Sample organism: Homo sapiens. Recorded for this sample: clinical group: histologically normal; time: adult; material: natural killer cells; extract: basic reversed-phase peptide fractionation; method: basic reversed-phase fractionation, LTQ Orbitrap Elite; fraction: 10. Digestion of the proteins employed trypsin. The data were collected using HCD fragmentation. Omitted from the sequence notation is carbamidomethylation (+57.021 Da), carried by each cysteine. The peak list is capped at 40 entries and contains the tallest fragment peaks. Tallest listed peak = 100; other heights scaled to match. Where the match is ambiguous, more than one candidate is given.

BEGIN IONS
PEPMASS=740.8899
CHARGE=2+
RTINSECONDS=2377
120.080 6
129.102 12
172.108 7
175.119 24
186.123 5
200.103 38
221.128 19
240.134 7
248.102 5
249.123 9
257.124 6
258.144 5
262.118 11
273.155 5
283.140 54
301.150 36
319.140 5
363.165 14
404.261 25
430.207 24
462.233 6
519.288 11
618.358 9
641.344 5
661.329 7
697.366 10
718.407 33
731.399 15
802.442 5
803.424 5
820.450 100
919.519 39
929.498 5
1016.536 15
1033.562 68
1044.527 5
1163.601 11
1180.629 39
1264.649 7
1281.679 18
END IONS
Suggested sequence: (carb)-GVTFNVTTVDTKR [0.99]
Mods: carbamylation on the N-terminus; Molecular formula: C63H105N19O22; Theoretical neutral mass: 1479.7682 Da; Precursor mass error: -2.0 ppm; Bond coverage: 9 of 12; Taxon: Homo sapiens; Observed mass: 1479.765 Da; Order taken from the database: G1-V2, T11-K12
Fragment annotation: y7 (820.450), y9 (1033.562), b3-H2O (283.140), y10 (1180.629), y8 (919.519), b2 (200.103), b3 (301.150), y3 (404.261), y1 (175.119), b4-H2O (430.207), TF-CO internal (221.128), y11 (1281.679), y9-NH3 (1016.536), TFN internal (363.165), y10-NH3 (1163.601), y4 (519.288), FN internal (262.118), TF internal (249.123), y5 (618.358), a2 (172.108), b6 (661.329), y11-NH3 (1264.649), imm. F (120.080), VTFN internal (462.233), y7-H2O (802.442), y11++ (641.344), y7-NH3 (803.424), a3 (273.155)